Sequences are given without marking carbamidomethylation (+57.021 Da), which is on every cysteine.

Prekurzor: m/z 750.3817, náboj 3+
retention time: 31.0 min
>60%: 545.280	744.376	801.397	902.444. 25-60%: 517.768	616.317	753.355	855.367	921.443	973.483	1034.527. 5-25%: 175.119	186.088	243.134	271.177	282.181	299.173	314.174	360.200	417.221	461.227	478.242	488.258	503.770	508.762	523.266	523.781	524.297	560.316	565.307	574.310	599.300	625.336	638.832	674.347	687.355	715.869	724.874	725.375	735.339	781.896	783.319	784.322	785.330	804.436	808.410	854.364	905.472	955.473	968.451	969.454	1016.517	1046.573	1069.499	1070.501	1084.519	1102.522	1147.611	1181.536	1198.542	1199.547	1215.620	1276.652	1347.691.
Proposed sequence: ETPRGPDPALLEATGGAAGAGGAGR [99%]
Error: +1.6 ppm; Matched intensity: 78%; Cleavages seen: 15 of 24; Protein match: BTB/POZ domain-containing adapter for CUL3-mediated RhoA degradation protein 1 (KCTD13, Q8WZ19); Protein positions: 270-294; Protein's organism: Homo sapiens; Precursor neutral mass: 2248.123 Da
Labelled peaks: y1 at 175.119 | int. GGA at 186.088 | int. LE at 243.134 | int. PAL at 282.181 | y4 at 360.200 | y5 at 417.221 | b9++ at 461.227 | y13-H2O++ at 478.242 | y6 at 488.258 | b10-H2O++ at 508.762 | b10++ at 517.768 | b5-H2O at 523.266 | y7 at 545.280 | b11-H2O++ at 565.307 | b11++ at 574.310 | y8 at 616.317 | b12++ at 638.832 | b13++ at 674.347 | y9 at 687.355 | b14-H2O++ at 715.869 | b14++ at 724.874 | b14++ isotope at 725.375 | b7-H2O at 735.339 | y10 at 744.376 | b7 at 753.355 | b16++ at 781.896 | y11 at 801.397 | b17-H2O++ at 808.410 | y12 at 902.444 | b9 at 921.443 | y13-H2O at 955.473 | y13 at 973.483 | b10-H2O at 1016.517 | b10 at 1034.527 | y14-H2O at 1084.519 | y14 at 1102.522 | b11 at 1147.611 | y15 at 1215.620 | b12 at 1276.652 | b13 at 1347.691

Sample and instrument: This one is from Homo sapiens. MS2 fragmentation method: HCD.